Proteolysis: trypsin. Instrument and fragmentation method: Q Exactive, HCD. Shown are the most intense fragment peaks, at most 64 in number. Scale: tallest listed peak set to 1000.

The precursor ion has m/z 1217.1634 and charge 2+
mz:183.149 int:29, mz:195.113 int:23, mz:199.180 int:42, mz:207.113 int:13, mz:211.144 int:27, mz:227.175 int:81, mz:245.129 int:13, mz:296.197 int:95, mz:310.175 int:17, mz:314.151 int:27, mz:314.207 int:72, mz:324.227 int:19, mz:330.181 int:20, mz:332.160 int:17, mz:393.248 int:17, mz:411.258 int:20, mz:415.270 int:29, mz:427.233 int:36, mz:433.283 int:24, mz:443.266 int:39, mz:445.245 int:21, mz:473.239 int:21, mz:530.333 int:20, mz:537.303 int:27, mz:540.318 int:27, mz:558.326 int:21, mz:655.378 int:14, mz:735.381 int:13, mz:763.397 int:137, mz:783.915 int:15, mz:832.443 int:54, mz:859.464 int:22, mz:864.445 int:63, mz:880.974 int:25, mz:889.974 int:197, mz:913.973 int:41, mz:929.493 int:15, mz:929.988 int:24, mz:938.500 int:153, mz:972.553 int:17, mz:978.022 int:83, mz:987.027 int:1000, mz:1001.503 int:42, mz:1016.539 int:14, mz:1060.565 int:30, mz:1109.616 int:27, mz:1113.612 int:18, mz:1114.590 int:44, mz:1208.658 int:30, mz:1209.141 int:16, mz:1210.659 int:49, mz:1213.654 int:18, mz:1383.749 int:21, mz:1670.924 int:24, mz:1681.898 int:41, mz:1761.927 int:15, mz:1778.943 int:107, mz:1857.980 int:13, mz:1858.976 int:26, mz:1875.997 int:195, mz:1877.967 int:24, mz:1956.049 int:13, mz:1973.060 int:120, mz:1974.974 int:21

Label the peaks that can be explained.
987.03 = y18^2+, 889.97 = y16^2+, 1876.00 = y17, 938.50 = y17^2+, 763.40 = y6, 1973.06 = y18, 1778.94 = y16, 296.20 = b3-18, 978.02 = y18-18^2+, 227.18 = b2, 314.21 = b3, 864.45 = y7, 832.44 = y15-18^2+, 1114.59 = y9, 199.18 = a2, 1001.50 = y8, 1681.90 = y15, 443.27 = b4-18, 1208.66 = precursor-17^2+, 1060.57 = y19^2+, 314.15 = internal SFP-18, 540.32 = b5-18, 537.30 = y4, 1858.98 = y17-17, 880.97 = y16-18^2+, 1670.92 = b16, 929.99 = y17-17^2+, 195.11 = internal PP, 1383.75 = y12, 558.33 = b5, 445.25 = internal LSFP, 530.33 = a5, 1213.65 = y10, 332.16 = internal SFP, 310.18 = y2, 929.49 = y17-18^2+, 1761.93 = y16-17, 783.92 = y14-18^2+, 655.38 = b6, 1857.98 = y17-18, 245.13 = internal FP

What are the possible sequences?
ILSFPPPPSNGLVLHTPENLYK
Probability: 99%
Next best: -